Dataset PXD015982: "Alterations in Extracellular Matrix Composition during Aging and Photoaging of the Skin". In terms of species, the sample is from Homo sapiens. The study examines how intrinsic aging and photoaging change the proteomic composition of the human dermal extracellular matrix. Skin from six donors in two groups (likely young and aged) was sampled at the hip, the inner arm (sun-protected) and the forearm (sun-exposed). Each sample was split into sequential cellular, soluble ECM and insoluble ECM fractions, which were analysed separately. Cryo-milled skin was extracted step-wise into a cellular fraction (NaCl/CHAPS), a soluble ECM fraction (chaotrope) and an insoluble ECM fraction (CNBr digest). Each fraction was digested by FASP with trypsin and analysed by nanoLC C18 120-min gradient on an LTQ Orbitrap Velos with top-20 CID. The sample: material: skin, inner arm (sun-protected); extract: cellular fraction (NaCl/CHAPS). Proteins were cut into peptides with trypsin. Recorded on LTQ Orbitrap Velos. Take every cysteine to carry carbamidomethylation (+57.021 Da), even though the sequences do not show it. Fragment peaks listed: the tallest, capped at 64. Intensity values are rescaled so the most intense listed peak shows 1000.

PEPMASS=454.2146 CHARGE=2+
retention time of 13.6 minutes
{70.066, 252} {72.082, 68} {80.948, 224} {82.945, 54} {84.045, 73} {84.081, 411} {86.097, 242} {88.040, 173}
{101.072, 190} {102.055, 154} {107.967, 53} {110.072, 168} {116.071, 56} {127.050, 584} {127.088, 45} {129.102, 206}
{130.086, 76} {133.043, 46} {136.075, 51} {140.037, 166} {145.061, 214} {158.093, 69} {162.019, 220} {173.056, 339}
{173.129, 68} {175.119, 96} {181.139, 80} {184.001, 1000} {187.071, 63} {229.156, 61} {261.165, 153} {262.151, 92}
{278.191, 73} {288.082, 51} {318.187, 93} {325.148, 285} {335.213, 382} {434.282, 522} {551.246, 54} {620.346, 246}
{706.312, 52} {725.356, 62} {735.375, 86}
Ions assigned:
| m/z | ion |
|---|---|
| 70.066 | imm(P) |
| 72.082 | imm(V) |
| 84.045 | imm(E-H2O) |
| 88.040 | imm(D) |
| 102.055 | imm(E) |
| 145.061 | a2 |
| 173.056 | b2 |
| 181.139 | y1 |
| 261.165 | y2-NH3 |
| 278.191 | y2 |
| 288.082 | b3 |
| 318.187 | y3-NH3 |
| 335.213 | y3 |
| 434.282 | y4 |
| 620.346 | y6 |
| 735.375 | y7 |
ID: GDDGEVGPR(+6)
Certainty: confident, 99%
Runners-up: none close
Mass error: +0.9 ppm | Explained intensity: 39% | Bond coverage: 6 of 8 | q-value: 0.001 | Protein match: Collagen alpha-1(V) chain (COL5A1, P20908) | Residues: 664-672 | Measured neutral mass: 906.415 Da | Order taken from the database: G1-D2, G4-E5